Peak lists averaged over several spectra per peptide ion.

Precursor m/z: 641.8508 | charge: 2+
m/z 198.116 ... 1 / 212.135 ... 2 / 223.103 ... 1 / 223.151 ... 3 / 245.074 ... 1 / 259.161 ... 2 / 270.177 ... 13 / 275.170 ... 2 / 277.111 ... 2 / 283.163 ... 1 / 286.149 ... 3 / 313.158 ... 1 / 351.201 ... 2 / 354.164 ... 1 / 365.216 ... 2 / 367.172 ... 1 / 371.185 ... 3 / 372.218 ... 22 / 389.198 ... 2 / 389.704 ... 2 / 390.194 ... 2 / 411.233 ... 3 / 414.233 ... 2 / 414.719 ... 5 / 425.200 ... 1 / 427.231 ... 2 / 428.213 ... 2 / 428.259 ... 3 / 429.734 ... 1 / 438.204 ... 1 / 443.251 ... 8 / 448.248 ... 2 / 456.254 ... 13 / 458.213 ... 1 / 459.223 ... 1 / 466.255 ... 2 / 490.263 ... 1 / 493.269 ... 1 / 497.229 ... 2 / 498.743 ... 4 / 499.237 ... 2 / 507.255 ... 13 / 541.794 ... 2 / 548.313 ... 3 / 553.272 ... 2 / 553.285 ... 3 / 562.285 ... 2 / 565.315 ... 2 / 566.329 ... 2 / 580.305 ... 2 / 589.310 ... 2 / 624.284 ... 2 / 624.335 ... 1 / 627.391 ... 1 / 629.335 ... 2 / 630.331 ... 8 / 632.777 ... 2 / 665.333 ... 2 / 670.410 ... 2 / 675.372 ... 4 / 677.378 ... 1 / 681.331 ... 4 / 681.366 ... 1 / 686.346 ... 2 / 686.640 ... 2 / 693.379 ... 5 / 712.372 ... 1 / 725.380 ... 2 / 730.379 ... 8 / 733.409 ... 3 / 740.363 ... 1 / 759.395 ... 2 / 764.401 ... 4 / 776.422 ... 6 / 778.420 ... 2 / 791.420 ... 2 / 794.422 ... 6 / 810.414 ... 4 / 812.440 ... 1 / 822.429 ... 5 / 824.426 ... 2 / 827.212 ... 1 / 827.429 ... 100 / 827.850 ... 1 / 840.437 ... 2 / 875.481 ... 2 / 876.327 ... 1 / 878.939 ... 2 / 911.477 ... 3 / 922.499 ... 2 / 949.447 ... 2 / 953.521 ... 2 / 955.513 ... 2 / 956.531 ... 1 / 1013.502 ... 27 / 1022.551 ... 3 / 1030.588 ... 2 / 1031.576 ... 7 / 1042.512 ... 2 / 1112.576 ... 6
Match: GLVWPTWAPQK
Assignment confidence: very high
Modifications: none
Chemical formula: C63H91N15O14
Calculated mass: 1281.6870 Da
Share of listed intensity explained: 60%
Order taken from the database: G1-L2, Q10-K11
Ions assigned:
y2 275.17
y3 372.22
y4 443.25
y5 629.34
y6 730.38
y7 827.43
y8 1013.50
y8^2+ 507.26
y9 1112.58
b3 270.18
b4 456.25
b7 840.44
b8 911.48
y6-H2O 712.37
y7-NH3 810.41
y8-NH3^2+ 498.74
b7-H2O 822.43
a4 428.26
a7 812.44
VW internal 286.15
PTWAP internal 553.27
PTWAPQ internal 681.33
y8-NH3^2+ isotope 499.24

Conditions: The analysed material came from Zea mays. Fragmentation by CID.